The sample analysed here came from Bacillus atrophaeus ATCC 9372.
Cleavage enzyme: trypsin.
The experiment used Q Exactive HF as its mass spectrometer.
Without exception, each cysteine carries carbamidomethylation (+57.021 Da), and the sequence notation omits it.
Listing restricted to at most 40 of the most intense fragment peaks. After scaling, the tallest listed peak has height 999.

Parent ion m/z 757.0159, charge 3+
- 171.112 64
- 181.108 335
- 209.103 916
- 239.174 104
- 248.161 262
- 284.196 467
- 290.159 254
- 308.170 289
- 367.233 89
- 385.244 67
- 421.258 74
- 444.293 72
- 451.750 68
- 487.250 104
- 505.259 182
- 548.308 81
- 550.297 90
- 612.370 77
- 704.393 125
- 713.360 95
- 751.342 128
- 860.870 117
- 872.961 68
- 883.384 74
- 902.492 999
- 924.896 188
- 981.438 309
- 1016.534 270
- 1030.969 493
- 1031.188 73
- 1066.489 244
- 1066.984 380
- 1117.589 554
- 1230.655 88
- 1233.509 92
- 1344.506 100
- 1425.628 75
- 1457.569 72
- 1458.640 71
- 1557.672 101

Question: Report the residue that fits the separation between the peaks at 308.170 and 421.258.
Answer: Difference 113.088, in line with leucine or isoleucine (L/I) (residue mass 113.084).

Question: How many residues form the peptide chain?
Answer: 18 amino acid residues.

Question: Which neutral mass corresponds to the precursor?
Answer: 2268.026 Da, which is the difference m/z − 1.00728 multiplied by 3.

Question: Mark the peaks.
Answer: b2+ (209.103), y16++ (1030.969), internal AVI (284.196), y17++ 13C (1066.984), a2+ (181.108), y15++ (981.438), b3+ (308.170), y2+ (248.161), b3-H2O+ (290.159), y17++ (1066.489), y14++ (924.896), y4+ (505.259), precursor-NH3+++ (751.342), y4-H2O+ (487.250), b6+ (713.360), b5+ (550.297), y11+ (1425.628), b4+ (421.258), internal AV (171.112)

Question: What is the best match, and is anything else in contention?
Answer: HAVIEYMSDRFNWDEQTK (0.99)